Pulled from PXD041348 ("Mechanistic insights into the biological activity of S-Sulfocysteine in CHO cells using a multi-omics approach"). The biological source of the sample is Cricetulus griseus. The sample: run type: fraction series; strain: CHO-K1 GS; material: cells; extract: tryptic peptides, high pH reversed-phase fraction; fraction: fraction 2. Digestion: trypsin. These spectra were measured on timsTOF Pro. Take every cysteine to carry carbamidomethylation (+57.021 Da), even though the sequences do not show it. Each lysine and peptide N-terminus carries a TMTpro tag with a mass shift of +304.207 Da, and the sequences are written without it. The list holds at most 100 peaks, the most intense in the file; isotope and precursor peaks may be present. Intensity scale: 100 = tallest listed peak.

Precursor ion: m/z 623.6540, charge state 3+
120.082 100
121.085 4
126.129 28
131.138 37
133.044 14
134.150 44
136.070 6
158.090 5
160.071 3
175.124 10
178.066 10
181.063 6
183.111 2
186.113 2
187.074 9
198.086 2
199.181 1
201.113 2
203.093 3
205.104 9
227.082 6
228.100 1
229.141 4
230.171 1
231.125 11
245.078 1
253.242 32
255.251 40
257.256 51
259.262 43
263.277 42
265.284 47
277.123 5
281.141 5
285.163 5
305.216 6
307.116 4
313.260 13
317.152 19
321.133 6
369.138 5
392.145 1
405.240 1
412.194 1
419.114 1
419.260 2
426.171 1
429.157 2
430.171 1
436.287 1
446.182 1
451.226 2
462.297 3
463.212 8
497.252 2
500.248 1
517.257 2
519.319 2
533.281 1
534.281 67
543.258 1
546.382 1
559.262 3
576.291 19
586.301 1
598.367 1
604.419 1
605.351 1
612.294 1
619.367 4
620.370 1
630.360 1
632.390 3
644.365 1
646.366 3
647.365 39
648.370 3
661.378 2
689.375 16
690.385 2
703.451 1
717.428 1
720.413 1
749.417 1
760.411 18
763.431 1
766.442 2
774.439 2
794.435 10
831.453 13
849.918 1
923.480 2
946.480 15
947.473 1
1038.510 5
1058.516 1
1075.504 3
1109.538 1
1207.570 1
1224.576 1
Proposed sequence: NDIFEDAAILCQR (99%)
Monoisotopic mass: 1867.9423 Da
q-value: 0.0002
Precursor neutral mass: 1867.940 Da
Stretches of unproven order: C11-R13
Assigned peaks:
m/z 120.082: Imm-F
m/z 121.085: Imm-F isotope
m/z 126.129: tag reporter
m/z 131.138: tag reporter
m/z 133.044: Imm-C(cam)
m/z 134.150: tag reporter
m/z 158.090: y1-NH3
m/z 245.078: int. ED
m/z 305.216: cleaved tag
m/z 392.145: int. FED
m/z 419.260: b1
m/z 446.182: y3-NH3
m/z 463.212: y3
m/z 517.257: b2-NH3
m/z 534.281: b2
m/z 559.262: y4-NH3
m/z 576.291: y4
m/z 619.367: a3
m/z 620.370: a3 isotope
m/z 647.365: b3
m/z 648.370: b3 isotope
m/z 689.375: y5
m/z 760.411: y6
m/z 766.442: a4
m/z 794.435: b4
m/z 831.453: y7
m/z 923.480: b5
m/z 946.480: y8
m/z 1038.510: b6
m/z 1075.504: y9
m/z 1109.538: b7